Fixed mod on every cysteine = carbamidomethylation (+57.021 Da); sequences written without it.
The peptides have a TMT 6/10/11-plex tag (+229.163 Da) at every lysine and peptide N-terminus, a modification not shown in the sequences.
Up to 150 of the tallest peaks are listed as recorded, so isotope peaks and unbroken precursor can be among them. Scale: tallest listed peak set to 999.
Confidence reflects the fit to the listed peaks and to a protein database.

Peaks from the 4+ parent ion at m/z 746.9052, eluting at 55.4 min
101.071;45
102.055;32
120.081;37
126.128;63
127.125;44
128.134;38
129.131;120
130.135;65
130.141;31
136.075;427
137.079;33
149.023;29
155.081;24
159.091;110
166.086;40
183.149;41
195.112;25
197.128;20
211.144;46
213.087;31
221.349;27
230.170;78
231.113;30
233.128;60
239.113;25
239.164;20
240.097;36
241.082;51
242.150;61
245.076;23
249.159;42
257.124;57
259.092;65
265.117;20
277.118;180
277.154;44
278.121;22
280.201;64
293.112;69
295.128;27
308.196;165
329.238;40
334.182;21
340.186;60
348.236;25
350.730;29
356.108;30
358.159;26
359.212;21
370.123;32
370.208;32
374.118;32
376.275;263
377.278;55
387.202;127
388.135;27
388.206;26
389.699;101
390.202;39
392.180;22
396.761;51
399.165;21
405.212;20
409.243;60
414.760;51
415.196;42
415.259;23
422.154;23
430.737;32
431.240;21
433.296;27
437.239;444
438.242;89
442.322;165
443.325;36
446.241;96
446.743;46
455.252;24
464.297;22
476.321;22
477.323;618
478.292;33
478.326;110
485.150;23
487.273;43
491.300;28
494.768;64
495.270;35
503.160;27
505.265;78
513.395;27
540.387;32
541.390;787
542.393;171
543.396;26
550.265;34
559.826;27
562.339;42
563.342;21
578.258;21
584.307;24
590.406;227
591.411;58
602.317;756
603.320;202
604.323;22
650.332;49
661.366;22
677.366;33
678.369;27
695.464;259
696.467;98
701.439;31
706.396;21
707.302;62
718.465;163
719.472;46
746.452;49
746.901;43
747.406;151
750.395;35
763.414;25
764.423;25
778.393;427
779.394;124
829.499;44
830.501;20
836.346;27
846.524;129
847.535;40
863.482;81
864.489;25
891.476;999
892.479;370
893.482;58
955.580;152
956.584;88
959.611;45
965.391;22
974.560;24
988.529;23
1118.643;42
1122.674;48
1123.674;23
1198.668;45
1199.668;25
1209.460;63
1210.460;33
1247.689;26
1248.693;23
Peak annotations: y1 at 376.275 | y2 at 477.323 | y2(2+) at 239.164 | y3 at 590.406 | y4 at 718.465 | y5 at 846.524 | y6 at 959.611 | y7 at 1122.674 | b1 at 329.238 | b2 at 442.322 | b3 at 541.390 | b5 at 695.464 | b7 at 955.580 | b8 at 1118.643 | b9 at 1247.689 | y4-NH3 at 701.439 | y4-H2O(2+) at 350.730 | y5-NH3 at 829.499 | y5-H2O(2+) at 414.760 | a3 at 513.395 | prec(4+) at 746.901 | EED-H2O internal at 356.108 | EDI internal at 358.159 | EEE-H2O internal at 370.123 | IQQ internal at 370.208 | EED internal at 374.118 | EEE internal at 388.135 | DIY internal at 392.180 | YIQ internal at 405.212 | PGPY internal at 415.196 | YEE internal at 422.154 | EEED internal at 503.160 | DIYI internal at 505.265 | PGPYY internal at 578.258 | PGPYYE internal at 707.302 | Imm-Q at 101.071 | Imm-E at 102.055 | Imm-Y at 136.075 | intact tag at 230.170 | reporter at 126.128 | reporter at 127.125 | reporter at 128.134 | reporter at 129.131 | reporter at 130.135 | reporter at 130.141 | Imm-Y iso1 at 137.079 | y1 iso1 at 377.278 | y5-H2O(2+) iso1 at 415.259 | b2 iso1 at 443.325 | y2 iso1 at 478.326 | b3 iso1 at 542.393 | b3 iso2 at 543.396 | y3 iso1 at 591.411 | b5 iso1 at 696.467 | y4 iso1 at 719.472 | y5-NH3 iso1 at 830.501 | y5 iso1 at 847.535 | b7 iso1 at 956.584 | y7 iso1 at 1123.674 | b9 iso1 at 1248.693
Top candidate: VLVPGPYYEEEEDIYIQQITK
Posterior probability: 99%
PTMs: only the fixed ones | Explained intensity: 44% | Source protein: DUF4198 domain-containing protein (DQK91_18590, A0A6P1ZCS2) | Position in protein: 116-136 | Peptide ends: one end was not made by the enzyme | Order not fixed by the main ion series: P4-G5, P6-Y7, E10-I14

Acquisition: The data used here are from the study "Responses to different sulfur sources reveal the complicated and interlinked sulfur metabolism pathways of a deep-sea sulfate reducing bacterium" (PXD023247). The origin of the sample is Oceanidesulfovibrio marinus. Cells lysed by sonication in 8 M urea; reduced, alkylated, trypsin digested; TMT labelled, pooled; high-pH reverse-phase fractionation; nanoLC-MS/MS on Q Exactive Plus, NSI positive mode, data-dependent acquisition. Sample conditions: run type: fraction series; strain: CS1; material: cells. Proteins were subjected to digestion with trypsin. The spectra come from Q Exactive Plus, and fragmentation was by HCD.